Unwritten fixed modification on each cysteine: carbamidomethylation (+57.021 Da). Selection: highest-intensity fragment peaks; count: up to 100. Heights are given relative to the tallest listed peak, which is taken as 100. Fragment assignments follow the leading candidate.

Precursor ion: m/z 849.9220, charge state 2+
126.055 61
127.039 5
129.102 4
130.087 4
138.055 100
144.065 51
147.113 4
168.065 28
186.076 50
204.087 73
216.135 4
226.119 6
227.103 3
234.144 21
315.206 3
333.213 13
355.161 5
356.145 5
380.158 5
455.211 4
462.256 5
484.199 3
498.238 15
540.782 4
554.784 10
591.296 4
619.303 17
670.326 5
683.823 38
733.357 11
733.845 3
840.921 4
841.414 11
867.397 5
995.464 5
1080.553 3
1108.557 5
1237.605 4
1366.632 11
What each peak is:
* 147.11 = y1 +K
* 234.14 = y2 +S
* 333.21 = y3 +V
* 462.26 = y4 +E
* 591.30 = y5 +E
* 867.40 = b8
* 995.46 = b9 +Q
* 498.24 = b9^2
* 1108.56 = b10 +I
* 554.78 = b10^2
* 1237.61 = b11 +E
* 619.30 = b11^2
* 1366.63 = b12 +E
* 683.82 = b12^2
* 733.36 = b13^2 +V
* 129.10 = y1-H2O
* 130.09 = y1-NH3
* 216.14 = y2-H2O
* 315.21 = y3-H2O
* 1080.55 = a10
* 840.92 = precursor-H2O^2
* 841.41 = precursor-NH3^2
Ranked matches:
- SSGQVDRHQIEEVSK (prob. 99%)
Modifications: none | Chemical formula: C69H115N23O27 | Calculated monoisotopic mass: 1697.8333 Da | Error: -2.3 ppm | Bond coverage: 7 of 14 | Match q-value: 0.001 | Source protein: Fibrinogen C-terminal domain-containing protein (DPMN_145830, A0A9D4IXW7) | Protein positions: 59-73 | Precursor neutral mass: 1697.829 Da

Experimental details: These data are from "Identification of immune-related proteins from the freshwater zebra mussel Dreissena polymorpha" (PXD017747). The analysed material came from Dreissena polymorpha. Proteolytic enzyme: trypsin. MS instrument: Q Exactive HF.